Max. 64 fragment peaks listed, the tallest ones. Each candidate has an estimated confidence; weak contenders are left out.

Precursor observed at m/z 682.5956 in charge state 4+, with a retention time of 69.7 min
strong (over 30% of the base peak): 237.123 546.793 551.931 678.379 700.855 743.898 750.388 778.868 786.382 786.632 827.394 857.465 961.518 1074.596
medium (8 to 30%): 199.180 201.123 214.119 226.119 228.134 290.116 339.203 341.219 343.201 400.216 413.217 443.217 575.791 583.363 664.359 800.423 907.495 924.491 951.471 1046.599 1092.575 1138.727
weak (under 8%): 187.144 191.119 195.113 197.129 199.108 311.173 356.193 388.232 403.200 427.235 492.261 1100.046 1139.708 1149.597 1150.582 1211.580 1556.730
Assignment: SDFRVLVSGLPPSGSWQDLKDHMR
Match confidence: highly likely, 90%
PTMs: none; Formula: C120H187N35O36S; Calculated mass: 2726.3599 Da; Intensity explained: 31%; Bond coverage: 5 of 23; Species: Mus musculus; Measured neutral mass: 2726.353 Da; Order taken from the database: S1-G9, P12-D18, L19-D21, H22-R24
Matched peaks:
y6²⁺: 400.216
y3: 443.217
y14³⁺: 551.931
y13²⁺: 778.868
b7-NH3: 800.423
y14²⁺: 827.394
b9: 961.518
a10: 1046.599
b10: 1074.596
y13: 1556.730

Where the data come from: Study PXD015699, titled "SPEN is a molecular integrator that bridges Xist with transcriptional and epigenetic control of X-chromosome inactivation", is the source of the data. This sample is of Mus musculus origin. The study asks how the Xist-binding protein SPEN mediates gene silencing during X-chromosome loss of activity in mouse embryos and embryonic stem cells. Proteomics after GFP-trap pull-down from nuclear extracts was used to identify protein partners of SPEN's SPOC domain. Experimental condition: material: nuclear extract; extract: GFP-trap immunoprecipitate. The enzyme used for digestion was trypsin. Fragment spectra were generated by HCD and measured on Q Exactive HF-X.